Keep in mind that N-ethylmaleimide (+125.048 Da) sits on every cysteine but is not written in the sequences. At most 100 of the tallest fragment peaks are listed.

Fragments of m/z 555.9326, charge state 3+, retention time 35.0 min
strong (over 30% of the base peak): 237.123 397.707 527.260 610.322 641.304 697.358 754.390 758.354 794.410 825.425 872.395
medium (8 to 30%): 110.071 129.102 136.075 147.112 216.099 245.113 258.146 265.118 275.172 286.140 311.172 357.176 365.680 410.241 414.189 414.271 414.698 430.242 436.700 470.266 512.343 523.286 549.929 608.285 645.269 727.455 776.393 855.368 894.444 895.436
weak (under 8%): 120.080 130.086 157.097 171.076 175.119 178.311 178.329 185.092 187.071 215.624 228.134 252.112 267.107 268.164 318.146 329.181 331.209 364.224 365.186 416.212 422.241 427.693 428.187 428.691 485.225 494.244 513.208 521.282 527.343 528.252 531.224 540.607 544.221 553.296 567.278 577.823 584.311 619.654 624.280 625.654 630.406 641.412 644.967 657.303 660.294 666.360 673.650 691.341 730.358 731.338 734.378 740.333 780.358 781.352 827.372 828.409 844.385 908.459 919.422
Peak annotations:
110.071 Imm-H
120.080 Imm-F
129.102 y1-H2O
130.086 y1-NH3
136.075 Imm-Y
147.112 y1
157.097 internal PS-CO
185.092 internal PS
228.134 internal NL
237.123 a2
252.112 internal HN
258.146 y2-NH3
265.118 b2
267.107 internal EH
275.172 y2
397.707 y7++
422.241 y3
427.693 b7-H2O++
428.187 b7-NH3++
436.700 b7++
485.225 b8++
513.208 b4-H2O
523.286 y4
531.224 b4
544.221 internal YEHN
549.929 prec-H2O+++
610.322 y5
645.269 b5
697.358 y6
730.358 a6
740.333 b6-H2O
758.354 b6
776.393 y7-H2O
794.410 y7
855.368 b7-NH3
872.395 b7
908.459 y8
Likeliest peptide: TYEHNLNPSSTFQK, confident, 99%
Calculated monoisotopic mass: 1664.7794 Da
Mass error: -2.1 ppm
Cleavages seen: 11 of 13
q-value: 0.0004
Stretches of unproven order: T1-Y2, E3-H4

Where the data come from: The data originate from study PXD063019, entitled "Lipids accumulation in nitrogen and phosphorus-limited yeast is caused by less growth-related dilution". The study covers Yarrowia lipolytica and Rhodotorula toruloides. Digestion protease: trypsin. Dissociation method: HCD.